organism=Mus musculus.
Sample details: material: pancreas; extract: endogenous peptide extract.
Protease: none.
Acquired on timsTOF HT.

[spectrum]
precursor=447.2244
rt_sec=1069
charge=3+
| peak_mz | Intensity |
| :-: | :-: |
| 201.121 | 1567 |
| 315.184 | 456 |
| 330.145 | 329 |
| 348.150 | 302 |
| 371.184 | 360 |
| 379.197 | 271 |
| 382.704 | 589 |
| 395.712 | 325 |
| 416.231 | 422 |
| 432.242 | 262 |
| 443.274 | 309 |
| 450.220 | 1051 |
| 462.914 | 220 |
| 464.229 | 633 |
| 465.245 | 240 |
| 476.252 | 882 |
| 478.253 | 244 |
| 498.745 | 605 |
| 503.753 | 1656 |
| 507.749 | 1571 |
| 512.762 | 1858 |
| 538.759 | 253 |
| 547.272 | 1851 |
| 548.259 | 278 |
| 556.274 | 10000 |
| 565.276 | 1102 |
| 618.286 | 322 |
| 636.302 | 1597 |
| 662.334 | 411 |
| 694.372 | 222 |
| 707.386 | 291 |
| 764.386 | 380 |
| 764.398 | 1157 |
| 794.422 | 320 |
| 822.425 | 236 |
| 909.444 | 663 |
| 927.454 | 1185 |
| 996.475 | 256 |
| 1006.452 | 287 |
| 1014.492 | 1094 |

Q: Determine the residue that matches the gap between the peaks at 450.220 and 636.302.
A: The match is tryptophan (W): gap 186.082, residue mass 186.079.

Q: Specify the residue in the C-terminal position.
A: The residue is serine (S).

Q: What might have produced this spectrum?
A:
* DIPSYKWKTDS [very strong]

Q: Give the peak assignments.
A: 201.121 [a2] | 315.184 [internal-KW] | 371.184 [y9³⁺] | 379.197 [internal-SYK] | 382.704 [y6²⁺] | 416.231 [internal-WKT] | 443.274 [internal-KWK] | 450.220 [y4] | 464.229 [y7²⁺] | 476.252 [internal-PSYK] | 498.745 [y8-H2O²⁺] | 507.749 [y8²⁺] | 547.272 [y9-H2O²⁺] | 556.274 [y9²⁺] | 565.276 [internal-SYKW] | 618.286 [y5-H2O] | 636.302 [y5] | 662.334 [internal-PSYKW] | 764.398 [y6] | 909.444 [y7-H2O] | 927.454 [y7] | 996.475 [y8-H2O] | 1014.492 [y8]